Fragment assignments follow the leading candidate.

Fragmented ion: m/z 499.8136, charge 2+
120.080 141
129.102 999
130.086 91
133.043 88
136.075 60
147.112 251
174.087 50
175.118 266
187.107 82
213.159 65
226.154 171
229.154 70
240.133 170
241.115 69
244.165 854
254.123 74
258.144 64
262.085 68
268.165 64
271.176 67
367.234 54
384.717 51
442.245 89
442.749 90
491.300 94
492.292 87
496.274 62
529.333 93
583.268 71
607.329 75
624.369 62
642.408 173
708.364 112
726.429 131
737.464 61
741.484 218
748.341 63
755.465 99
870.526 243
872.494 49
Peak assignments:
129.102	y1-H2O
130.086	y1-NH3
147.112	y1
213.159	int VL
226.154	y2-H2O
240.133	b2-H2O
241.115	b2-NH3
244.165	y2
258.144	b2
491.300	precursor-NH3 2+
529.333	y5
624.369	b6-H2O
741.484	y7
755.465	b7
870.526	y8
Interpretation: KEVLATLPK, probability 99%
Formula: C46H83N11O13 | Calculated mass: 997.6172 Da | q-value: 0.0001 | Protein match: Large ribosomal subunit protein uL22 (rplV, H9UD92) | Residues: 20-28 | Species: Fervidobacterium pennivorans

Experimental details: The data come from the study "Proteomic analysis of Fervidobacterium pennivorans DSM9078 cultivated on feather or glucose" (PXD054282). Sample source (organism): Fervidobacterium pennivorans DSM 9078. The digestion used trypsin. Run on Orbitrap Exploris 480.